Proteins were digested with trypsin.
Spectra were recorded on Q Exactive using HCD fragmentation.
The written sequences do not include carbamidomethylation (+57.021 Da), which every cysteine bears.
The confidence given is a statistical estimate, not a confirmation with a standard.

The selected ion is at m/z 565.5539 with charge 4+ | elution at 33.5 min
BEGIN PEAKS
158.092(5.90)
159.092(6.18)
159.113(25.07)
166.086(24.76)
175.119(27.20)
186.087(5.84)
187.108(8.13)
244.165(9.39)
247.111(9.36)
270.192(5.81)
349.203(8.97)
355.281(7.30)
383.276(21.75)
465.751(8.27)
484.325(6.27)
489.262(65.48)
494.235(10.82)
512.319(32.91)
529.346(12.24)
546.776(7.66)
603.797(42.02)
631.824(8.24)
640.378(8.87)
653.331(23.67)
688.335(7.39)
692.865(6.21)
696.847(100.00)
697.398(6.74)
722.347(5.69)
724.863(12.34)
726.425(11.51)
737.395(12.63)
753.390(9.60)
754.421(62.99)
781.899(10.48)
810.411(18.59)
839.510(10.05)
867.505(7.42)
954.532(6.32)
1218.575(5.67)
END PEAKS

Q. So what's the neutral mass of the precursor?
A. M = (m/z − 1.00728) × 4 = 2258.186 Da.

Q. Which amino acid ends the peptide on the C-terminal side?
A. R, arginine.

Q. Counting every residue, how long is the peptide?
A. It has 20 residues.

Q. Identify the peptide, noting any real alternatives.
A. RLIEQGGISVNDVRVEGFDR (near certain, 99%)

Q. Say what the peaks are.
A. y1 = 175.12, y4 = 494.24, y6 = 722.35, y8++ = 489.26, y9++ = 546.78, y10++ = 603.80, y11++ = 653.33, y12++ = 696.85, y13++ = 753.39, y14++ = 781.90, y15++ = 810.41, b2 = 270.19, b3 = 383.28, b4 = 512.32, b5 = 640.38, b6 = 697.40, b6++ = 349.20, b7 = 754.42, b8 = 867.51, b9 = 954.53, y1-NH3 = 158.09, y12-NH3++ = 688.34, b7-NH3 = 737.40, a3 = 355.28, a4 = 484.33, a7 = 726.43, a8 = 839.51, internal SV-CO = 159.11, internal QG = 186.09, internal SV = 187.11

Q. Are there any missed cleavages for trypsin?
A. Yes: after R1 and R14 (2 in all).

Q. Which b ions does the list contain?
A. b2, b3, b4, b5, b6, b7, b8 and b9.

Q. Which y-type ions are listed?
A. y1, y4, y6, y8, y9, y10, y11, y12, y13, y14 and y15.